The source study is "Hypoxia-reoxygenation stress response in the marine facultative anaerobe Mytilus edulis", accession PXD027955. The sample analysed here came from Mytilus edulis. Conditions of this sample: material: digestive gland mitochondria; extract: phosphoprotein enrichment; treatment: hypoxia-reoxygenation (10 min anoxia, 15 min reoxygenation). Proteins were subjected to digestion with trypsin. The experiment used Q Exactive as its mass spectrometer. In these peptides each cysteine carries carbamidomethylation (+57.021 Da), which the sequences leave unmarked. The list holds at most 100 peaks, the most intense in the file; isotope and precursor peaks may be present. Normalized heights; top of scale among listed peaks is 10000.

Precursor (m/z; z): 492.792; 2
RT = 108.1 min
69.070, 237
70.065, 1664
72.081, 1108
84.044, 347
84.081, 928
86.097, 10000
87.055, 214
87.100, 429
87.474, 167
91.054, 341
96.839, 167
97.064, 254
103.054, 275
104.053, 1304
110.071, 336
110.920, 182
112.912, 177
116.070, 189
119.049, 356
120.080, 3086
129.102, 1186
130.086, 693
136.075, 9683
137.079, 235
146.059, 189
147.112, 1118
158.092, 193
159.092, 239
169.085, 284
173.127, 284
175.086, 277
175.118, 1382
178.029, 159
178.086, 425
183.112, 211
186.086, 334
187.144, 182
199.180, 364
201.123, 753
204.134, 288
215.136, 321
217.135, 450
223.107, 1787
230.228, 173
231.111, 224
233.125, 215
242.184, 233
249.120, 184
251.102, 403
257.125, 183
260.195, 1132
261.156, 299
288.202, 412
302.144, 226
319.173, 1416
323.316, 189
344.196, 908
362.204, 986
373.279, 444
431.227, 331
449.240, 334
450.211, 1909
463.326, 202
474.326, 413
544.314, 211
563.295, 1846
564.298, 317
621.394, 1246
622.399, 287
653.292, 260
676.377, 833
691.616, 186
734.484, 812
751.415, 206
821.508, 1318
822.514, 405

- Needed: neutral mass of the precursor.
  983.569 Da, obtained as 2 × (m/z − 1.00728).

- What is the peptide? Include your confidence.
  YSIFTILK, 0.99

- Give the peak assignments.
  84.081 is immonium K-17 | 86.097 is immonium L/I | 87.100 is immonium L/I isotope | 120.080 is immonium F | 129.102 is y(1)-18 | 130.086 is y(1)-17 | 136.075 is immonium Y | 137.079 is immonium Y isotope | 147.112 is y(1) | 173.127 is internal SI-28 | 183.112 is internal SI-18 | 187.144 is internal TI-28 | 201.123 is internal SI | 215.136 is internal TI | 223.107 is a(2) | 231.111 is internal FT-18 | 242.184 is y(2)-18 | 249.120 is internal FT | 251.102 is b(2) | 260.195 is y(2) | 261.156 is internal IF | 344.196 is internal IFT-18 | 362.204 is internal IFT | 373.279 is y(3) | 449.240 is internal SIFT | 474.326 is y(4) | 621.394 is y(5) | 622.399 is y(5) isotope | 734.484 is y(6) | 821.508 is y(7) | 822.514 is y(7) isotope

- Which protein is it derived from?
  SLC22A4_5 (MEDL_7902, A0A8S3Q826), residues 1361 to 1368.